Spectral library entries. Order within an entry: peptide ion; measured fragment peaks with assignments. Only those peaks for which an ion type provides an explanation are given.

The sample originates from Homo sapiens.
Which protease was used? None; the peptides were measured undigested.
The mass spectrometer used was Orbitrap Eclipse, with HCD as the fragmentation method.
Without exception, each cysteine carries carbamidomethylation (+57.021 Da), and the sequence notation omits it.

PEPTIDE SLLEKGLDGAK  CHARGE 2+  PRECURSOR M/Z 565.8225
m/z 173.128 intensidad 1.00 <a2>
m/z 201.123 intensidad 0.53 <b2>
m/z 817.431 intensidad 0.49 <y8>
m/z 930.514 intensidad 0.49 <y9>
m/z 560.302 intensidad 0.46 <y6>
m/z 465.765 intensidad 0.44 <y9^2+>
m/z 688.392 intensidad 0.44 <y7>
m/z 129.102 intensidad 0.39 <y1-H2O>
m/z 275.171 intensidad 0.39 <y3>
m/z 147.112 intensidad 0.19 <y1>
m/z 314.207 intensidad 0.17 <b3>
m/z 856.470 intensidad 0.15 <b8>
m/z 390.199 intensidad 0.15 <y4>
m/z 130.085 intensidad 0.13 <y1-NH3>
m/z 542.291 intensidad 0.12 <y6-H2O>
m/z 799.415 intensidad 0.09 <y8-H2O>
m/z 243.133 intensidad 0.08 <internal-LE>
m/z 215.138 intensidad 0.08 <internal-LE-CO>
m/z 522.296 intensidad 0.07 <y10^2+>
m/z 443.244 intensidad 0.07 <b4>
m/z 556.815 intensidad 0.06 <p-H2O^2+>
m/z 557.308 intensidad 0.06 <p-NH3^2+>
m/z 400.215 intensidad 0.05 <y8-H2O^2+>
m/z 984.532 intensidad 0.05 <b10>
m/z 218.149 intensidad 0.04 <y2>
m/z 912.522 intensidad 0.04 <y9-H2O>
m/z 344.699 intensidad 0.04 <y7^2+>
Confidence: 0.99

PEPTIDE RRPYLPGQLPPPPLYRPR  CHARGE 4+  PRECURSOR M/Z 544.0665
m/z 541.318 intensidad 1.00 <b9^2+>
m/z 484.775 intensidad 0.96 <b8^2+>
m/z 546.820 intensidad 0.48 <y9^2+>
m/z 801.474 intensidad 0.37 <y6>
m/z 898.527 intensidad 0.34 <y7>
m/z 498.293 intensidad 0.26 <y8^2+>
m/z 449.766 intensidad 0.24 <y7^2+>
m/z 784.447 intensidad 0.23 <y6-NH3>
m/z 995.573 intensidad 0.20 <y8>
m/z 420.746 intensidad 0.16 <b7^2+>
m/z 881.488 intensidad 0.16 <y7-NH3>
m/z 283.139 intensidad 0.15 <internal-PGQ>
m/z 669.382 intensidad 0.14 <b5-NH3>
m/z 744.421 intensidad 0.12 <y13^2+>
m/z 393.567 intensidad 0.10 <b10^3+>
m/z 951.508 intensidad 0.10 <b8-NH3>
m/z 364.885 intensidad 0.10 <y9^3+>
m/z 343.712 intensidad 0.08 <b5^2+>
m/z 978.543 intensidad 0.08 <y8-NH3>
m/z 540.319 intensidad 0.08 <p-NH3^4+ 13C2>
m/z 476.269 intensidad 0.07 <b8-NH3^2+>
m/z 968.541 intensidad 0.07 <b8>
m/z 489.788 intensidad 0.07 <y8-NH3^2+>
m/z 539.817 intensidad 0.07 <p-NH3^4+>
m/z 540.064 intensidad 0.07 <p-NH3^4+ 13C>
m/z 401.244 intensidad 0.07 <y6^2+>
m/z 603.367 intensidad 0.06 <y10^2+>
m/z 540.575 intensidad 0.06 <p-NH3^4+ 13C3>
m/z 361.211 intensidad 0.06 <b9^3+>
m/z 175.116 intensidad 0.05 <y1>
m/z 591.339 intensidad 0.05 <y4>
m/z 441.253 intensidad 0.05 <y7-NH3^2+>
m/z 1092.623 intensidad 0.05 <y9>
m/z 704.414 intensidad 0.05 <y5>
m/z 272.171 intensidad 0.05 <y2>
m/z 1081.641 intensidad 0.05 <b9>
m/z 255.146 intensidad 0.04 <y2-NH3>
m/z 323.516 intensidad 0.04 <b8^3+>
Confidence: 0.99

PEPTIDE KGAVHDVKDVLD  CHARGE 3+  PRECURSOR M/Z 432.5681
m/z 120.080 intensidad 1.00 <b3-H2O^2+>
m/z 134.044 intensidad 0.59 <y1>
m/z 240.139 intensidad 0.55 <b3-NH3>
m/z 476.255 intensidad 0.49 <b5-NH3>
m/z 352.162 intensidad 0.38 <internal-VHD>
m/z 467.245 intensidad 0.37 <b9-NH3^2+>
m/z 475.759 intensidad 0.36 <b9^2+>
m/z 169.096 intensidad 0.35 <b2-NH3>
m/z 707.383 intensidad 0.35 <b7>
m/z 343.198 intensidad 0.33 <internal-DVK>
m/z 339.202 intensidad 0.31 <b4-NH3>
m/z 238.635 intensidad 0.31 <b5-NH3^2+>
m/z 296.150 intensidad 0.31 <b6-NH3^2+>
m/z 356.224 intensidad 0.30 <b4>
m/z 608.324 intensidad 0.26 <b6>
m/z 591.282 intensidad 0.26 <b6-NH3>
m/z 525.283 intensidad 0.26 <b10^2+>
m/z 690.345 intensidad 0.22 <b7-NH3>
m/z 365.194 intensidad 0.18 <internal-GAVH>
Confidence: 0.98

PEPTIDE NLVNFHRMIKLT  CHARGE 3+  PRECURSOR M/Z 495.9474
m/z 200.139 intensidad 1.00 <a2>
m/z 629.866 intensidad 0.63 <y10^2+>
m/z 580.329 intensidad 0.33 <y9^2+>
m/z 120.080 intensidad 0.27 <Imm-F>
m/z 605.378 intensidad 0.23 <y5>
m/z 228.135 intensidad 0.19 <b2>
m/z 571.329 intensidad 0.17 <y9-H2O^2+>
m/z 514.298 intensidad 0.14 <y8-H2O^2+>
m/z 233.154 intensidad 0.12 <y2>
m/z 441.255 intensidad 0.10 <y7-NH3^2+>
m/z 523.311 intensidad 0.10 <y8^2+>
m/z 686.412 intensidad 0.10 <y11^2+>
Confidence: 0.98